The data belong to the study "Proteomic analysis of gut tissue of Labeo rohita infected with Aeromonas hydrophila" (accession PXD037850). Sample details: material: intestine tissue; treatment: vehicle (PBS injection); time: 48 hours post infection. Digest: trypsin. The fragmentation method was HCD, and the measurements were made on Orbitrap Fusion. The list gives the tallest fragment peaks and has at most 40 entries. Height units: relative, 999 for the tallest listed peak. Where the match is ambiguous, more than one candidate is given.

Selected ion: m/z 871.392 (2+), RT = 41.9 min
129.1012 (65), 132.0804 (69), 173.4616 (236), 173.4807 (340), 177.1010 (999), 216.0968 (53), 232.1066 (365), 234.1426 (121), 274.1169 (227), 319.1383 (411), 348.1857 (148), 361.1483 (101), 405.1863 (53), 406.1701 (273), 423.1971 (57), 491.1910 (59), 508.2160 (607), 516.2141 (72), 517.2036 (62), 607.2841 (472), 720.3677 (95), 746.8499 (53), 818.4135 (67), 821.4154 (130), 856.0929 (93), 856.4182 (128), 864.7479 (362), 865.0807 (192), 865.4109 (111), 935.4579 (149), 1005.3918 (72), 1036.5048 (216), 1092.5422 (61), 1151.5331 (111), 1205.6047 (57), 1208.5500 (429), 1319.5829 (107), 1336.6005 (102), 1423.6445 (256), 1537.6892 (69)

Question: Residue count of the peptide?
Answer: Residues: 15.

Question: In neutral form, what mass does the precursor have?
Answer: Multiplying (m/z − 1.00728) by 2 gives a neutral mass of 1740.769 Da.

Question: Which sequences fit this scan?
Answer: (cam)-FNSQGDTNTIVC(cam)NSK, 85%

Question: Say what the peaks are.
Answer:
y1-H2O: 129.1012
a1: 177.1010
SQ internal: 216.0968
y2: 234.1426
b2: 319.1383
y3: 348.1857
b3: 406.1701
y4-NH3: 491.1910
y4: 508.2160
b4-H2O: 516.2141
b4-NH3: 517.2036
y5: 607.2841
y6: 720.3677
y7: 821.4154
y8: 935.4579
b9-NH3: 1005.3918
y9: 1036.5048
y10: 1151.5331
y11: 1208.5500
y12-NH3: 1319.5829
y12: 1336.6005
y13: 1423.6445
y14: 1537.6892

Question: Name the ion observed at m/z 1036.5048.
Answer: m/z 1036.5048 is y9: the last 9 residues (TNTIVCNSK), charge 1+.

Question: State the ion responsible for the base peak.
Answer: What appears at m/z 177.1010 is a1, namely the first residue (F), charge 1+, minus CO.

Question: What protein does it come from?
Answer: Galectin (ROHU_016143, A0A498NLB5), residues 48 to 62; number of other genes with the same peptide: 1.